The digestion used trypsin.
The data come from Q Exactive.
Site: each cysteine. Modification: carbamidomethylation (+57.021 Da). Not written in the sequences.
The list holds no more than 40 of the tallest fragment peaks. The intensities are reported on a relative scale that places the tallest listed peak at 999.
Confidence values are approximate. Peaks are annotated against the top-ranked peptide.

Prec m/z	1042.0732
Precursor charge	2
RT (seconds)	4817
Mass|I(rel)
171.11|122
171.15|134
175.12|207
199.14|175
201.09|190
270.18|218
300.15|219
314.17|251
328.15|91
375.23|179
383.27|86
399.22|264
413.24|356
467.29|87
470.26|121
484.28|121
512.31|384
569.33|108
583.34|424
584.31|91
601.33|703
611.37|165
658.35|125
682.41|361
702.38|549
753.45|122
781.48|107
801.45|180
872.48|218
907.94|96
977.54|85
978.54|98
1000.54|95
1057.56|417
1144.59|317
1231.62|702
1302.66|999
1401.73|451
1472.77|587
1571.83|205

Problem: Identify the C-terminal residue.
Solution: Arginine, symbol R.

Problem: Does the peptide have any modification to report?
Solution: None.

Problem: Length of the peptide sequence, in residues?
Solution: 21 amino acid residues.

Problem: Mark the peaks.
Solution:
m/z 175.12: y1+
m/z 375.23: y3+
m/z 601.33: y5+
m/z 702.38: y6+
m/z 801.45: y7+
m/z 872.48: y8+
m/z 1000.54: y9+
m/z 1057.56: y10+
m/z 1144.59: y11+
m/z 1231.62: y12+
m/z 1302.66: y13+
m/z 1401.73: y14+
m/z 1472.77: y15+
m/z 1571.83: y16+
m/z 199.14: b2+
m/z 270.18: b3+
m/z 399.22: b4+
m/z 512.31: b5+
m/z 611.37: b6+
m/z 682.41: b7+
m/z 781.48: b8+
m/z 584.31: y5-NH3+
m/z 171.15: a2+
m/z 171.11: internal VA
m/z 201.09: internal AE
m/z 300.15: internal VAE
m/z 314.17: internal AEL
m/z 328.15: internal TPE
m/z 383.27: internal LVAV
m/z 413.24: internal VAEL

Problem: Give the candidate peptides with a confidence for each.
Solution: VVAELVAVASSGQAVTPETVR
Conf.: 99%

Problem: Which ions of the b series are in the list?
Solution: b2, b3, b4, b5, b6, b7 and b8.

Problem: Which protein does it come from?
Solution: PhoH-like protein (MSMEG_4497, A0R0T1), residues 73 to 93.